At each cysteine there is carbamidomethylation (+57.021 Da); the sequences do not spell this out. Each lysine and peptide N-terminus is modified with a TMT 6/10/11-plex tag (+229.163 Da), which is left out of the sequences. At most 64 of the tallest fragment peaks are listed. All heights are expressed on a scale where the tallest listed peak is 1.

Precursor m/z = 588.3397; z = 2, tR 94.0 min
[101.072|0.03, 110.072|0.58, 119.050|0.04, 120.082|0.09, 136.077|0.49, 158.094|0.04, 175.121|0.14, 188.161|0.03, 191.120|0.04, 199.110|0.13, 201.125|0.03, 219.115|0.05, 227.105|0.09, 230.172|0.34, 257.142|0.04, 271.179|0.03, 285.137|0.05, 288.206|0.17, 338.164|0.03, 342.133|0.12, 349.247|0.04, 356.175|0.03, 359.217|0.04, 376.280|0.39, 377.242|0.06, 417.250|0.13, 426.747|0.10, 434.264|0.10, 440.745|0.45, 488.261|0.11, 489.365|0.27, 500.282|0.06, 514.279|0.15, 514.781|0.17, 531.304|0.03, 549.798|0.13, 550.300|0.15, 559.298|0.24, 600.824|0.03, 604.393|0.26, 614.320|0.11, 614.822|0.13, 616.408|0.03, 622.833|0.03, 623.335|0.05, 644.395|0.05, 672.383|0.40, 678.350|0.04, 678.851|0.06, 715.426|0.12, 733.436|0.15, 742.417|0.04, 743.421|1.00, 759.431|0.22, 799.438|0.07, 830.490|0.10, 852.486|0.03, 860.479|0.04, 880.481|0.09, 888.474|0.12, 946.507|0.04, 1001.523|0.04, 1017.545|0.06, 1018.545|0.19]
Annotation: 175.121 (y(1)), 288.206 (y(2)), 417.250 (y(3)), 742.417 (y(6)), 799.438 (y(7)), 377.242 (b(1)), 434.264 (b(2)), 759.431 (b(5)), 888.474 (b(6)), 158.094 (y(1)-17), 271.179 (y(2)-17), 349.247 (a(1)), 860.479 (a(6)), 120.082 (F immonium), 230.172 (intact tag)
Candidate peptides:
- FGPLDELR [more likely than not, 80%]
- FGPIDELR [less likely, 20%]
The sequence fits with Ile and with Leu.
Probably co-isolated: EEALAHFAEQYPEDLK, charge 4, m/z 587.81; its peaks: 376.280 (y(1)), 488.261 (b(2)), 489.365 (y(2)), 559.298 (b(3)), 604.393 (y(3)), 672.383 (b(4)), 733.436 (y(4)), 743.421 (b(5)), 830.490 (y(5)), 880.481 (b(6))

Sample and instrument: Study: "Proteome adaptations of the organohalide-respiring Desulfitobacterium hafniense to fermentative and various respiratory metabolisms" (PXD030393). organism=Desulfitobacterium hafniense DCB-2. Sample conditions: strain: DCB-2; material: cells; extract: OFF-Gel peptide fraction; fraction: 01. enzyme=trypsin. MS instrument: Orbitrap Fusion Lumos | fragmentation: HCD.